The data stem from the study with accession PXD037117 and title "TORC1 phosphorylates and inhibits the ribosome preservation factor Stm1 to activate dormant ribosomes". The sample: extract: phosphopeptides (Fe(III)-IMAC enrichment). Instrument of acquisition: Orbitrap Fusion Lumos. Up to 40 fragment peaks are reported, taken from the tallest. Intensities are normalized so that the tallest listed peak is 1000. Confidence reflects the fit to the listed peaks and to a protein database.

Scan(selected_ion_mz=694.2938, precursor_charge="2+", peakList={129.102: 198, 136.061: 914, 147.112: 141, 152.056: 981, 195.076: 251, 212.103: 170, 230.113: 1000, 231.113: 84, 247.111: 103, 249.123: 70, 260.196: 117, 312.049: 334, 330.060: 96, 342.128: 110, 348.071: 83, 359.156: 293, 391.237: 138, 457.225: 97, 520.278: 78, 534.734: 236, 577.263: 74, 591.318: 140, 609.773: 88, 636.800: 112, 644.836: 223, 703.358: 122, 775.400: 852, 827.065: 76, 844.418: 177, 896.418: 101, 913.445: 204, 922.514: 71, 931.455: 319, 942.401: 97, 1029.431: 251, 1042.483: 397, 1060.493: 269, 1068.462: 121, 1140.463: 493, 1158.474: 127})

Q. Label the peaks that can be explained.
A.
y1-H2O 129.102
y1 147.112
b2-H2O 212.103
b2 230.113
b2 M+1 231.113
y2 260.196
b3-NH3 342.128
b3 359.156
y3 391.237
y4 520.278
y5 591.318
y7 775.400
y8-H3PO4 844.418
y9-H3PO4 931.455
y8 942.401
y9 1029.431
y10-H3PO4 1060.493
y10-H2O 1140.463
y10 1158.474

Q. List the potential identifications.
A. TQESS[Phospho]PSAEMIK
Reliability: 0.99

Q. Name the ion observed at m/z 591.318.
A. The peak at m/z 591.318 is y5: the last 5 residues (AEMIK), charge 1+.

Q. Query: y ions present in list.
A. y1, y2, y3, y4, y5, y7, y8, y9 and y10.